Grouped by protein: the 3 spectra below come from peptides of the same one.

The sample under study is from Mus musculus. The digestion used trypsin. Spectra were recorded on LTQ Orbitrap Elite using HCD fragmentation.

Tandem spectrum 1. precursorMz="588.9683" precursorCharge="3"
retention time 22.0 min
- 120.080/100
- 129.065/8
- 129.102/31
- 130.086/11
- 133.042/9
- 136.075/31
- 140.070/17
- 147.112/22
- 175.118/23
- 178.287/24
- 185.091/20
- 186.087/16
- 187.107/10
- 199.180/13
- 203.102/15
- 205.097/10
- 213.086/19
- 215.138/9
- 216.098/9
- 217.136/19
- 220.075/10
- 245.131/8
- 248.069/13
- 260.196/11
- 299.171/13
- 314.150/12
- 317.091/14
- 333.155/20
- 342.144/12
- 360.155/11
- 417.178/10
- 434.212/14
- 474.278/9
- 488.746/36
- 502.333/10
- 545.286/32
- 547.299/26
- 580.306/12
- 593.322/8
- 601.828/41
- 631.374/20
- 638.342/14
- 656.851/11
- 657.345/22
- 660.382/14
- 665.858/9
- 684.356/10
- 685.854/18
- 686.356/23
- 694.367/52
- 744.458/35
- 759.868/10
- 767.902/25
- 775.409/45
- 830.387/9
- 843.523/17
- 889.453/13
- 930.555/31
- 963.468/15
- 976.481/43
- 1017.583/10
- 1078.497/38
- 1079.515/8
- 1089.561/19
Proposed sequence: ETFGQLISNHSQYLK - secure, 99%
What each peak is:
- 120.080/100 imm(F)
- 129.065/8 n/a
- 129.102/31 y1-H2O
- 130.086/11 y1-NH3
- 133.042/9 n/a
- 136.075/31 imm(Y)
- 140.070/17 n/a
- 147.112/22 y1
- 175.118/23 n/a
- 178.287/24 n/a
- 185.091/20 n/a
- 186.087/16 int GQ
- 187.107/10 n/a
- 199.180/13 n/a
- 203.102/15 a2
- 205.097/10 int FG
- 213.086/19 b2-H2O
- 215.138/9 n/a
- 216.098/9 int SQ
- 217.136/19 n/a
- 220.075/10 n/a
- 245.131/8 n/a
- 248.069/13 n/a
- 260.196/11 y2
- 299.171/13 int GQL
- 314.150/12 n/a
- 317.091/14 n/a
- 333.155/20 int FGQ
- 342.144/12 n/a
- 360.155/11 b3-H2O
- 417.178/10 b4-H2O
- 434.212/14 n/a
- 474.278/9 n/a
- 488.746/36 y8++
- 502.333/10 n/a
- 545.286/32 y9++
- 547.299/26 n/a
- 580.306/12 n/a
- 593.322/8 n/a
- 601.828/41 y10++
- 631.374/20 n/a
- 638.342/14 y5
- 656.851/11 y11-H2O++
- 657.345/22 y11-NH3++
- 660.382/14 n/a
- 665.858/9 y11++
- 684.356/10 n/a
- 685.854/18 y12-NH3++
- 686.356/23 y12-NH3++ isotope
- 694.367/52 y12++
- 744.458/35 n/a
- 759.868/10 n/a
- 767.902/25 y13++
- 775.409/45 y6
- 830.387/9 n/a
- 843.523/17 n/a
- 889.453/13 y7
- 930.555/31 n/a
- 963.468/15 n/a
- 976.481/43 y8
- 1017.583/10 n/a
- 1078.497/38 n/a
- 1079.515/8 n/a
- 1089.561/19 y9

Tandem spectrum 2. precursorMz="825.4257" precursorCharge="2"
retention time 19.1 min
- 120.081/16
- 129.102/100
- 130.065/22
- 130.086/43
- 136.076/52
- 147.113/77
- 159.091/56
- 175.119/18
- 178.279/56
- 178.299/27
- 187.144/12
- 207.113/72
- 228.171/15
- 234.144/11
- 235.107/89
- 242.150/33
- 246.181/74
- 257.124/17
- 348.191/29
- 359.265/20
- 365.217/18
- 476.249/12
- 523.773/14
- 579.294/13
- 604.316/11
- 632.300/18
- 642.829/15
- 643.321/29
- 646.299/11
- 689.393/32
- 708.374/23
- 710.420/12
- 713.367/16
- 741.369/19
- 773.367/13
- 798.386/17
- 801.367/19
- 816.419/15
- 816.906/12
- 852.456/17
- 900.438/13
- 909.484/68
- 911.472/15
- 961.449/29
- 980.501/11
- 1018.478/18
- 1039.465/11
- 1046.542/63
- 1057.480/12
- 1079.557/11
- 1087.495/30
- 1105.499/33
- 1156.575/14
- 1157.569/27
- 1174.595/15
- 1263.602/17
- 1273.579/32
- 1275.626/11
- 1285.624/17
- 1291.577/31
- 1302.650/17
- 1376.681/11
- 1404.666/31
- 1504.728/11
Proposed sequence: AYLQQHGYGSWIVK - secure, 99%
What each peak is:
- 120.081/16 n/a
- 129.102/100 y1-H2O
- 130.065/22 n/a
- 130.086/43 y1-NH3
- 136.076/52 imm(Y)
- 147.113/77 y1
- 159.091/56 imm(W)
- 175.119/18 n/a
- 178.279/56 n/a
- 178.299/27 n/a
- 187.144/12 n/a
- 207.113/72 a2
- 228.171/15 y2-H2O
- 234.144/11 n/a
- 235.107/89 b2
- 242.150/33 int LQ
- 246.181/74 y2
- 257.124/17 int QQ
- 348.191/29 b3
- 359.265/20 y3
- 365.217/18 n/a
- 476.249/12 b4
- 523.773/14 y9++
- 579.294/13 y10-NH3++
- 604.316/11 b5
- 632.300/18 n/a
- 642.829/15 y11-H2O++
- 643.321/29 y11-NH3++
- 646.299/11 b11++
- 689.393/32 y6
- 708.374/23 y12++
- 710.420/12 n/a
- 713.367/16 a6
- 741.369/19 b6
- 773.367/13 n/a
- 798.386/17 b7
- 801.367/19 n/a
- 816.419/15 precursor-H2O++
- 816.906/12 precursor-NH3++
- 852.456/17 y7
- 900.438/13 n/a
- 909.484/68 y8
- 911.472/15 n/a
- 961.449/29 b8
- 980.501/11 n/a
- 1018.478/18 b9
- 1039.465/11 n/a
- 1046.542/63 y9
- 1057.480/12 n/a
- 1079.557/11 n/a
- 1087.495/30 b10-H2O
- 1105.499/33 b10
- 1156.575/14 y10-H2O
- 1157.569/27 y10-NH3
- 1174.595/15 y10
- 1263.602/17 n/a
- 1273.579/32 b11-H2O
- 1275.626/11 n/a
- 1285.624/17 y11-NH3
- 1291.577/31 b11
- 1302.650/17 y11
- 1376.681/11 n/a
- 1404.666/31 b12
- 1504.728/11 n/a

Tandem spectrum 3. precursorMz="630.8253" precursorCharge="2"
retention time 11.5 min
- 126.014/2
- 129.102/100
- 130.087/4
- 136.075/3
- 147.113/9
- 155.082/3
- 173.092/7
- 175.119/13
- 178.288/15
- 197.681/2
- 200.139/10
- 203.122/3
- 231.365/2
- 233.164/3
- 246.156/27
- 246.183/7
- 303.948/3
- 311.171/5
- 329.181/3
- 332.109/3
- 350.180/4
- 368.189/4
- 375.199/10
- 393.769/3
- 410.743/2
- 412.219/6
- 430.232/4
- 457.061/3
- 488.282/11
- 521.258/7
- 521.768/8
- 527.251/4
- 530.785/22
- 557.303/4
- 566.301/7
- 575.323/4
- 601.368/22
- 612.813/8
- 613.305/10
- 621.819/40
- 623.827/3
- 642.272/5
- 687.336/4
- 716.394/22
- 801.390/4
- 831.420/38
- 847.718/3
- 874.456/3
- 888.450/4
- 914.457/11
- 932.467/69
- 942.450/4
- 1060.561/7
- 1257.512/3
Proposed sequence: EAKTDDLLEAR - secure, 99%
What each peak is:
- 126.014/2 n/a
- 129.102/100 n/a
- 130.087/4 n/a
- 136.075/3 n/a
- 147.113/9 n/a
- 155.082/3 n/a
- 173.092/7 a2
- 175.119/13 y1
- 178.288/15 n/a
- 197.681/2 n/a
- 200.139/10 int AK
- 203.122/3 n/a
- 231.365/2 n/a
- 233.164/3 n/a
- 246.156/27 y2
- 246.183/7 n/a
- 303.948/3 n/a
- 311.171/5 b3-H2O
- 329.181/3 b3
- 332.109/3 int TDD
- 350.180/4 n/a
- 368.189/4 n/a
- 375.199/10 y3
- 393.769/3 n/a
- 410.743/2 n/a
- 412.219/6 b4-H2O
- 430.232/4 b4
- 457.061/3 n/a
- 488.282/11 y4
- 521.258/7 n/a
- 521.768/8 n/a
- 527.251/4 n/a
- 530.785/22 y9++
- 557.303/4 y10-H2O++
- 566.301/7 y10++
- 575.323/4 n/a
- 601.368/22 y5
- 612.813/8 n/a
- 613.305/10 n/a
- 621.819/40 precursor-H2O++
- 623.827/3 n/a
- 642.272/5 b6-H2O
- 687.336/4 n/a
- 716.394/22 y6
- 801.390/4 n/a
- 831.420/38 y7
- 847.718/3 n/a
- 874.456/3 n/a
- 888.450/4 n/a
- 914.457/11 y8-H2O
- 932.467/69 y8
- 942.450/4 n/a
- 1060.561/7 y9
- 1257.512/3 n/a

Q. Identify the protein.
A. Adenosine deaminase domain-containing protein 1 (Adad1, Q5SUE7).

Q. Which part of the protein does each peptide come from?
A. ETFGQLISNHSQYLK (257-271), EAKTDDLLEAR (566-576), AYLQQHGYGSWIVK (597-610).

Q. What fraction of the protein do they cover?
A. Of 619 residues, they cover 40 (6%).